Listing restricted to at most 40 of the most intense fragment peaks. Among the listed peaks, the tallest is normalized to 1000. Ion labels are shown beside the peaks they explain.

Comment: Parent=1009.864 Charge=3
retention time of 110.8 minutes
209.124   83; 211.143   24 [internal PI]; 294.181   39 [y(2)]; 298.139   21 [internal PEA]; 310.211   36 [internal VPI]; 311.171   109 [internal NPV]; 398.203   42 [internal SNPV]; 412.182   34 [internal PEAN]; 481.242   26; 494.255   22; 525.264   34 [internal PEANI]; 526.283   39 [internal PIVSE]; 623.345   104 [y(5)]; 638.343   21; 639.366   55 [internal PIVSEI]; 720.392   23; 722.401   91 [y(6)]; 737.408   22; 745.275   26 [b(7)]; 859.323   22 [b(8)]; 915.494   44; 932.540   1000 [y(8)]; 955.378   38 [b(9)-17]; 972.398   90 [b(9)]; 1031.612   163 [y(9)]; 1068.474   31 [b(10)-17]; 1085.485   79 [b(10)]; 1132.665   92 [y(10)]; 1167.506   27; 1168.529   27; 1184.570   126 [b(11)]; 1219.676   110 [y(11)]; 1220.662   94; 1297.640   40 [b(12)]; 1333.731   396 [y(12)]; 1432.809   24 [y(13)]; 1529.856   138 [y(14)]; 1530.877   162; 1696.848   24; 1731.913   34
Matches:
#1 AESC[+57.0215]PEANILVISNPVNSTVPIVSEIFK [99%]
Elemental formula: C134H219N33O44S
Bonds covered: 16 of 27
Protein: Malate dehydrogenase (SMACR_08400, A0A8S8ZBS2)
Position in protein: 124-151
Cleavage: one end was not made by the enzyme

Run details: The sample derives from Sordaria macrospora. Sample conditions: strain: R19027 (wild type); genotype: wild type; genome: PRJNA391581; material: mycelium; time: 7 days; medium: BMM liquid medium; method: trypsin digestion, pH 8. The peptides come from proteins digested with trypsin.